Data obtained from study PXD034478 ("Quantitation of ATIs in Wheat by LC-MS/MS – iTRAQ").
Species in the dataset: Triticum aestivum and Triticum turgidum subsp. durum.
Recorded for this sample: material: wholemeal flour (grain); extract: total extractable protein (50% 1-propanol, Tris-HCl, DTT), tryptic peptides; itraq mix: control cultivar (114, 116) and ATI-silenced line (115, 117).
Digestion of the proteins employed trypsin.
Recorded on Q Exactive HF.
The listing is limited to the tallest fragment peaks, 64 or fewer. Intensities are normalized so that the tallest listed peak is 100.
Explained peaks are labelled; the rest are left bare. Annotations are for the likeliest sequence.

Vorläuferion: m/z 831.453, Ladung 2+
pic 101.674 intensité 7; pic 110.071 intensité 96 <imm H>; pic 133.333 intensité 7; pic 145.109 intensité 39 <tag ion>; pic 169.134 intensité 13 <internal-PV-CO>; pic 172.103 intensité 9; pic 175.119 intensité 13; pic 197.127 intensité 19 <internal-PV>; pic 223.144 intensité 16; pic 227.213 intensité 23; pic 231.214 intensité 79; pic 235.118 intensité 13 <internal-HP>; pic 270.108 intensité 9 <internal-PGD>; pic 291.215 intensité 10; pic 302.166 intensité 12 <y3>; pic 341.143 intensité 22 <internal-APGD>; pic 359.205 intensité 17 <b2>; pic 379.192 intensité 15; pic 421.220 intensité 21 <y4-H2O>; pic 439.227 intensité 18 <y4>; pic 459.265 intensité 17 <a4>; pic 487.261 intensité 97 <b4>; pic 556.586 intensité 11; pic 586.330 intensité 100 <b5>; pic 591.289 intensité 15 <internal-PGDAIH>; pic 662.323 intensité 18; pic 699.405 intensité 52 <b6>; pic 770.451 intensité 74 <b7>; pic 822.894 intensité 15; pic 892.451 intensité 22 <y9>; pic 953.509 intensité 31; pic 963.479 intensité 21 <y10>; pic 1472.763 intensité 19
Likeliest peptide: [iTRAQ4plex]-VDGAVIAPGDAIHPVS
Confidence: high
Other possibilities: none found
Modified residues: an iTRAQ 4-plex tag on the N-terminus
Chemical formula: C71[13C]3H120N19[15N]O23
Calculated monoisotopic mass: 1660.8906 Da
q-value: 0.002
Residues whose order the peaks leave open: V1-D2, G3-A4, P8-I12, P14-S16